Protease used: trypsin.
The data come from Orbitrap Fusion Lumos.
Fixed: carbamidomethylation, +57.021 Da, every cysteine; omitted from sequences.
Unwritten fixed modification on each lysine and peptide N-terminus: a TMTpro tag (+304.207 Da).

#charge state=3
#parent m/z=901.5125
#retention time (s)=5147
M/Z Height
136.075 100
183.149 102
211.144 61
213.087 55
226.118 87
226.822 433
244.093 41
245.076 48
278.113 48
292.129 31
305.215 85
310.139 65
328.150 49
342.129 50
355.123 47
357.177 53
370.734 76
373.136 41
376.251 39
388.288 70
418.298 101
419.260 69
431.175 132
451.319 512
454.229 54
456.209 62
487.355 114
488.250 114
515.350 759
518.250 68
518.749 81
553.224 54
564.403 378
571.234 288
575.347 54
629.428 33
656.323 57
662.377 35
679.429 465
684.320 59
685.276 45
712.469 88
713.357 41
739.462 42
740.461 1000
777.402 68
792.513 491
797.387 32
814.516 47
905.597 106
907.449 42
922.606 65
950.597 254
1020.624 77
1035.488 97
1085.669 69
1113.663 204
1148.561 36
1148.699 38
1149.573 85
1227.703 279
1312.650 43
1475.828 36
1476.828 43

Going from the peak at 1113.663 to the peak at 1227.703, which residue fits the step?
Observed 114.040, residue mass 114.043, matched to asparagine (N).

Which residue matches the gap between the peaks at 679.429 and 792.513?
Spacing 113.084 -> leucine or isoleucine (L/I), residue mass 113.084.

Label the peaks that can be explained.
b4+ 740.46
b2+ 515.35
y1+ 451.32
y4+ 792.51
y3+ 679.43
y2+ 564.40
internal PTEQD 571.23
b8+ 1227.70
b6+ 950.60
b7+ 1113.66
internal PIYN 488.25
a2+ 487.36
y5+ 905.60
internal LP-CO 183.15
immonium Y 136.08
a4+ 712.47
internal PQ 226.12
whole tag 305.22
y6+ 1020.62
a7+ 1085.67
a6+ 922.61
internal PTE-H2O 310.14
internal PTEQ 456.21
internal LP 211.14
internal PTEQDI 684.32
internal QDI 357.18
internal PTE 328.15
internal YN 278.11
internal EQD-H2O 355.12
y10+ 13C 1476.83
internal EQD 373.14
internal QD 244.09
internal PQPIYN 713.36
y10+ 1475.83

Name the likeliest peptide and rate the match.
PLPQPIYNPTEQDIIDLK (prob. 99%)

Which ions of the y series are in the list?
y1, y2, y3, y4, y5, y6 and y10.

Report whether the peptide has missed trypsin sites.
Missed cleavages: none.

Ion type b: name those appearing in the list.
b2, b4, b6, b7 and b8.